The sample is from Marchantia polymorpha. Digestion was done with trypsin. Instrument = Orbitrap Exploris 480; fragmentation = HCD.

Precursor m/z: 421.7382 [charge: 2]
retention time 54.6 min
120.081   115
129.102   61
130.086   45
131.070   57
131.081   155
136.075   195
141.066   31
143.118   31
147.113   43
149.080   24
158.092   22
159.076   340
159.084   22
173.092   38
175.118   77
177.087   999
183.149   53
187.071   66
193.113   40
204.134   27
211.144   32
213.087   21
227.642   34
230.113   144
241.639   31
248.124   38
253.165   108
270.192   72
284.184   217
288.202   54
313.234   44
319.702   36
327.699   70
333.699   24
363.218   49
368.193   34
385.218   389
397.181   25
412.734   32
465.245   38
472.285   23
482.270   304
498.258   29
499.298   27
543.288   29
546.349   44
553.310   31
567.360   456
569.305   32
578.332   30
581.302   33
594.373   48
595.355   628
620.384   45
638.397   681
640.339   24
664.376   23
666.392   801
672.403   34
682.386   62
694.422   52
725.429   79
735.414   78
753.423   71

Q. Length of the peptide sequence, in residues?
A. Number of residues: 8.

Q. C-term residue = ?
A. A = alanine.

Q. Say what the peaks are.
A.
159.076,y2-H2O
177.087,y2
183.149,int PL-CO
211.144,int PL
213.087,int DP
230.113,y3-H2O
241.639,b4++
248.124,y3
253.165,b2-NH3
270.192,b2
333.699,b6++
368.193,b3-NH3
385.218,b3
412.734,precursor-H2O++
465.245,b4-NH3
482.270,b4
567.360,a5
578.332,b5-NH3
595.355,b5
638.397,a6
666.392,b6
725.429,a7
735.414,b7-H2O
753.423,b7

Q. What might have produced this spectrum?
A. LRDPLASA
Assignment confidence: 0.99

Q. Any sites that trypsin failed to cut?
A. 1 found, after R2.

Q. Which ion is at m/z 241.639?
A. m/z 241.639 represents b4++, namely the first 4 residues (LRDP), charge 2+.

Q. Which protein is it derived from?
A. Mechanosensitive ion channel MscS domain-containing protein (AXG93_1774s1370, A0A176W1U8), residues 323 to 330.